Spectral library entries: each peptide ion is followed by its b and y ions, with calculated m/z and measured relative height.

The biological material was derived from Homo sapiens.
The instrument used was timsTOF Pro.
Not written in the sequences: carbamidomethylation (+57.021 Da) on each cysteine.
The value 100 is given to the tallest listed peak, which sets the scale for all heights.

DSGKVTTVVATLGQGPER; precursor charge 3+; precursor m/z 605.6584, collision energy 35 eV
458.236 76 y4
487.251 67 b5
588.299 40 b6
643.316 91 y6
689.346 29 b7
756.400 96 y7
756.407 100 b16^2
788.415 61 b8
857.448 97 y8
887.483 76 b9
928.485 54 y9
1027.553 54 y10

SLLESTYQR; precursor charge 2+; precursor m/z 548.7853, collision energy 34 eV
466.241 63 y3
567.289 100 y4
654.321 76 y5
783.363 83 y6
896.447 37 y7

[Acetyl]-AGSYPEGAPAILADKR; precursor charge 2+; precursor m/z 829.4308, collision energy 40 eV
258.108 80 b3
303.214 67 y2
421.172 100 b4
489.278 44 y4
518.225 54 b5
602.362 68 y5
647.267 59 b6
704.289 85 b7
715.446 22 y6
786.483 31 y7
883.536 41 y8
954.573 77 y9
1011.595 73 y10
1140.637 60 y11
1237.690 26 y12

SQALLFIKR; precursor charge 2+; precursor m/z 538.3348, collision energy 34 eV
216.098 89 b2
287.135 65 b3
303.214 19 y2
416.298 19 y3
563.366 55 y4
676.450 100 y5
789.535 51 y6
860.572 68 y7

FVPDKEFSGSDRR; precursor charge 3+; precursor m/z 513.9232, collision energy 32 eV
331.220 49 y2
339.170 53 y6^2
412.704 65 y7^2
432.219 100 b7^2
477.225 42 y8^2
541.273 68 y9^2
590.300 55 y5
598.786 19 y10^2
647.313 98 y11^2
677.333 42 y6
824.401 26 y7
1081.538 23 y9
1196.565 6 y10

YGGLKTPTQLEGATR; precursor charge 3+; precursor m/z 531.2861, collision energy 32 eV
347.204 65 y3
404.225 100 y4
409.724 94 b8^2
533.268 77 y5
620.340 51 b6
646.352 69 y6
774.410 34 y7
875.458 44 y8
946.499 59 b9
972.511 84 y9
1073.559 55 y10

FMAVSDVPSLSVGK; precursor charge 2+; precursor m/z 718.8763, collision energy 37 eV
279.116 28 b2
350.153 100 b3
390.235 8 y4
449.222 39 b4
503.319 27 y5
536.254 34 b5
590.351 36 y6
687.404 43 y7
786.472 25 y8
901.499 18 y9
988.531 29 y10
1087.599 25 y11
1158.636 32 y12

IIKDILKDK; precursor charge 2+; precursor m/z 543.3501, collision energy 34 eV
390.235 96 y3
470.297 25 b4
616.403 100 y5
731.430 25 y6
859.525 42 y7
972.609 49 y8

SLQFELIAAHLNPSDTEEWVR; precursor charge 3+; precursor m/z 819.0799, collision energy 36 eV
329.182 55 b3
460.267 36 y3
476.250 52 b4
559.759 100 y9^2
589.309 30 y4
605.293 63 b5
718.377 62 b6
741.852 62 y12^2
777.371 52 y13^2
812.889 37 y14^2
819.400 73 y6
831.461 20 b7
869.431 76 y15^2
869.444 46 b16^2
925.973 83 y16^2
934.427 30 y7
973.535 18 b9
990.495 82 y17^2
1021.458 36 y8
1064.029 72 y18^2
1118.511 29 y9
1128.058 73 y19^2
1232.554 71 y10
1345.638 16 y11

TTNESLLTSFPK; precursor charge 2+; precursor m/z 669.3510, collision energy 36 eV
391.234 100 y3
478.266 62 y4
579.314 52 y5
692.398 52 y6
805.482 56 y7
892.514 75 y8
1021.556 58 y9

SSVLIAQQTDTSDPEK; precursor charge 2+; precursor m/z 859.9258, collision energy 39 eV
373.208 90 y3
387.224 69 b4
500.308 100 b5
571.345 88 b6
575.267 61 y5
699.404 75 b7
791.342 34 y7
827.462 39 b8
892.389 55 y8
928.510 37 b9
1020.448 39 y9
1148.507 58 y10
1219.544 66 y11
1332.628 33 y12

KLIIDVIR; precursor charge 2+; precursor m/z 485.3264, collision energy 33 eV
355.270 44 b3
387.271 45 y3
468.354 6 b4
502.298 97 y4
615.382 100 y5
728.466 73 y6
795.534 50 b7
841.551 87 y7

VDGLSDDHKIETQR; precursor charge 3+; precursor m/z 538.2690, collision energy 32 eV
456.257 89 y7^2
533.268 56 y4
571.283 100 y9^2
614.799 86 y10^2
646.352 95 y5
671.341 84 y11^2
699.852 70 y12^2
757.366 97 y13^2
774.447 63 y6
911.506 40 y7